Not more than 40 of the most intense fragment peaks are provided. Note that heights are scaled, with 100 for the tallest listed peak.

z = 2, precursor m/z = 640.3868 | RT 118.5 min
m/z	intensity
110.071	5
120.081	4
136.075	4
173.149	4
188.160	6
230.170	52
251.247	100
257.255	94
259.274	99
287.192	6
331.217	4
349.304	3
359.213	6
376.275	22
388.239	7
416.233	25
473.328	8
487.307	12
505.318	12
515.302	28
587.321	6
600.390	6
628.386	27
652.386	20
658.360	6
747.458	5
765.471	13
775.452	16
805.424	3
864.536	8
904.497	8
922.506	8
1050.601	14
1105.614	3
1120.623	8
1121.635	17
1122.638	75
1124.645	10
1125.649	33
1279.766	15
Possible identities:
#1 [TMT6plex]-GEVLFEK[TMT6plex] 0.99
Formula: C54[13C]8H100N10[15N]2O16
Calculated mass: 1278.7589 Da
Mass error: +0.1 ppm
Share of listed intensity explained: 36%
Bonds covered: 6 of 6
Precursor neutral mass: 1278.759 Da
Residues whose order the peaks leave open: none
Ion assignments: [(230.17, "intact tag"), (515.30, "b(3)"), (628.39, "b(4)"), (416.23, "b(2)"), (376.28, "y(1)"), (652.39, "y(3)"), (775.45, "b(5)"), (1279.77, "prec"), (765.47, "y(4)"), (487.31, "a(3)"), (505.32, "y(2)"), (904.50, "b(6)"), (864.54, "y(5)"), (388.24, "a(2)"), (600.39, "a(4)"), (287.19, "b(1)"), (747.46, "y(4)-H2O"), (120.08, "immonium F")]

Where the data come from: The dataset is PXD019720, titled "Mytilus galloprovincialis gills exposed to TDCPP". The analysed material came from Mytilus galloprovincialis. Sample details: run type: fraction series; material: gills; mixed conditions: control, solvent control (acetone) and TDCPP 10 µg/L at 7 and 28 days; extract: high pH reversed-phase peptide fraction; fraction: fraction 4. Peptides were produced with trypsin as the protease. Acquired on LTQ Orbitrap Elite.